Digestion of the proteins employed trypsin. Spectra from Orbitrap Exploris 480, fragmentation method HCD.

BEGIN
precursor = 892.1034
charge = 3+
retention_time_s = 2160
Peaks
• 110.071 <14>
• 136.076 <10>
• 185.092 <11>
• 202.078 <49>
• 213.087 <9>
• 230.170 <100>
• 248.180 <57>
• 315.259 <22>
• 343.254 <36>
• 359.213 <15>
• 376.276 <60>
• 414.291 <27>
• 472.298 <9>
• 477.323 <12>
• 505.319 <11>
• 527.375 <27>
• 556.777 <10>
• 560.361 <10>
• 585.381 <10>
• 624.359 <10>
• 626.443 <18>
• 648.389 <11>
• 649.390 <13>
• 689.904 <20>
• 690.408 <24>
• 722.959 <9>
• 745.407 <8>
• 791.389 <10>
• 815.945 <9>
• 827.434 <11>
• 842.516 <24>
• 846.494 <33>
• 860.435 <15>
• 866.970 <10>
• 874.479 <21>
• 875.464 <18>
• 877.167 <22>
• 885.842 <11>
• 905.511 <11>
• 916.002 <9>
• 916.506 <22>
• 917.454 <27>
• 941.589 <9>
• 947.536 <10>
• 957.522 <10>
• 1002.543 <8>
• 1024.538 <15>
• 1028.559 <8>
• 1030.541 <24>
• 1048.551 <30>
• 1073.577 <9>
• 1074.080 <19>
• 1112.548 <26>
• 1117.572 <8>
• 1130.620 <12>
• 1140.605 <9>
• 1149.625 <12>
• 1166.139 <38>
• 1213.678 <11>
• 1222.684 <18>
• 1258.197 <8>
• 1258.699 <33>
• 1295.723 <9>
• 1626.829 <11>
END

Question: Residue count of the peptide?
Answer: Residues: 20.

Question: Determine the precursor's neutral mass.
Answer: Computed: 2673.288 Da. Method: (m/z − 1.00728) × 3.

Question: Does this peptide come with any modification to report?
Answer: Yes, the peptide carries a TMT 6/10/11-plex tag on the N-terminus, carbamidomethylation on C4, oxidation on M19 and a TMT 6/10/11-plex tag on K20.

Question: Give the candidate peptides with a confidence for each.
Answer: (+229.16)-IELC(+57.02)DGLSEGGTTPDFETM(+15.99)K(+229.16)
Certainty: confident, 98%

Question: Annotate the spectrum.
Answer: 230.17 (intact tag); 315.26 (a1); 343.25 (b1); 376.28 (y1); 472.30 (b2); 556.78 (y7^2); 560.36 (y3-CH4SO); 585.38 (b3); 624.36 (y3); 745.41 (b4); 860.44 (b5); 917.45 (b6); 1002.54 (a7); 1030.54 (b7); 1048.55 (y7-CH4SO); 1112.55 (y7); 1117.57 (b8)
Probably co-isolated: (+229.16)-EWVVVDAEGQPLGR (2+, m/z 892.48): 827.43 (y8); 957.52 (b6); 1028.56 (b7); 1140.61 (y11)